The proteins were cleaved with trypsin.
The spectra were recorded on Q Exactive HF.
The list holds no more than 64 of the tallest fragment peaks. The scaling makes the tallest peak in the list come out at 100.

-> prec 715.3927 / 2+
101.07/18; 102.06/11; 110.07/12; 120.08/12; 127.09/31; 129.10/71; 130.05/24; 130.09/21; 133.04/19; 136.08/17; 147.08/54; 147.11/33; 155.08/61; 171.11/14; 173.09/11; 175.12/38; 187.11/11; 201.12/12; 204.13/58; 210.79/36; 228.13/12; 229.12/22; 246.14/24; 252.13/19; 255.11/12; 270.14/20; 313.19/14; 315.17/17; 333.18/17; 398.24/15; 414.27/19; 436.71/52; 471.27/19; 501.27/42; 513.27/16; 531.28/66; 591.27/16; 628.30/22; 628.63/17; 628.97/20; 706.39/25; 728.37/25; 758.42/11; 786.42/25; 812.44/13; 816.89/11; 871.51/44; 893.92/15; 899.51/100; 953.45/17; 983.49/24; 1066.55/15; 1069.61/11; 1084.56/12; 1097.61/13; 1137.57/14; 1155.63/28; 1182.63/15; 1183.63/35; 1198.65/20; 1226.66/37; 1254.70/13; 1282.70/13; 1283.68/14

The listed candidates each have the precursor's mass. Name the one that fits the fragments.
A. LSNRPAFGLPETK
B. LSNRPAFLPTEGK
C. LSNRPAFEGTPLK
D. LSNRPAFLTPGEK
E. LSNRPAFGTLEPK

Candidate B.

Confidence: very strong
Fragment matches: 102.06 -> imm. E; 120.08 -> imm. F; 129.10 -> y1-H2O; 130.09 -> y1-NH3; 147.11 -> y1; 187.11 -> y2-NH3; 201.12 -> b2; 204.13 -> y2; 315.17 -> b3; 333.18 -> y3; 471.27 -> b4; 513.27 -> y5-H2O; 531.28 -> y5; 706.39 -> p-H2O++; 758.42 -> a7; 786.42 -> b7; 871.51 -> a8; 899.51 -> b8; 1069.61 -> a10; 1097.61 -> b10; 1198.65 -> a11; 1226.66 -> b11; 1283.68 -> b12